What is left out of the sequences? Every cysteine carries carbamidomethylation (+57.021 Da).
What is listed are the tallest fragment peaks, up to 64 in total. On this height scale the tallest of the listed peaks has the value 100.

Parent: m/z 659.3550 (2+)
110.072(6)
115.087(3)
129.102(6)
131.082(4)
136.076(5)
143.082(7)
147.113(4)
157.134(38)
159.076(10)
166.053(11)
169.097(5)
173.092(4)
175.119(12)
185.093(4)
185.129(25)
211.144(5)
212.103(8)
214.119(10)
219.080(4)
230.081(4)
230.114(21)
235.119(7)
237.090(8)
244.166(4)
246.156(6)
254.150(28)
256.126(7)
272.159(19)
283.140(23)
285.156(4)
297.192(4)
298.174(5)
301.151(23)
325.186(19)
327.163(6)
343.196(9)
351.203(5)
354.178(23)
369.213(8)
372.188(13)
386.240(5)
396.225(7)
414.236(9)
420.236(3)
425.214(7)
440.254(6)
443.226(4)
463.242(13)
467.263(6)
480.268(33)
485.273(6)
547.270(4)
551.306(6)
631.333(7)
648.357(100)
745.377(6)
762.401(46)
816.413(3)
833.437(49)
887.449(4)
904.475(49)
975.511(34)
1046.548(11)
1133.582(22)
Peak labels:
- y1 +R, 175.119
- y2 +A, 246.156
- y4 +PH, 480.268
- y5 +A, 551.306
- y6 +P, 648.357
- y7 +N, 762.401
- y8 +A, 833.437
- y9 +A, 904.475
- y10 +A, 975.511
- y11 +A, 1046.548
- y12 +S, 1133.582
- b2 +AL, 185.129
- b3 +S, 272.159
- b4 +A, 343.196
- b5 +A, 414.236
- b6 +A, 485.273
- y4-NH3, 463.242
- y6-NH3, 631.333
- y7-NH3, 745.377
- y8-NH3, 816.413
- y9-NH3, 887.449
- b3-H2O, 254.150
- b4-H2O, 325.186
- b5-H2O, 396.225
- b6-H2O, 467.263
- a2, 157.134
- a3, 244.166
- a5, 386.240
- int AA-CO, 115.087
- int SA-CO, 131.082
- int AA, 143.082
- int SA, 159.076
- int PA, 169.097
- int NP, 212.103
- int AAA, 214.119
- int SAA, 230.114
- int PH, 235.119
- int ANP, 283.140
- int AAAA, 285.156
- int SAAA, 301.151
- int AANP, 354.178
- imm(H), 110.072
ID: ALSAAAANPAPHAR (0.99)
Theoretical neutral mass: 1316.6949 Da | Matched intensity: 85% | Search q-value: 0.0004 | Precursor neutral mass: 1316.695 Da | Order not fixed by the main ion series: A1-L2, P11-H12

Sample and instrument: The study's record names Spodoptera frugiperda and Trichoplusia ni. Experimental condition: strain: Sf21; material: cells; extract: tryptic peptides, high pH reversed-phase prefractionated; method: MaxQuant Andromeda peak list, HCD FTMS. The protease used was trypsin. The peak lists were processed by MaxQuant, which moves fragments of known charge to their 1+ m/z.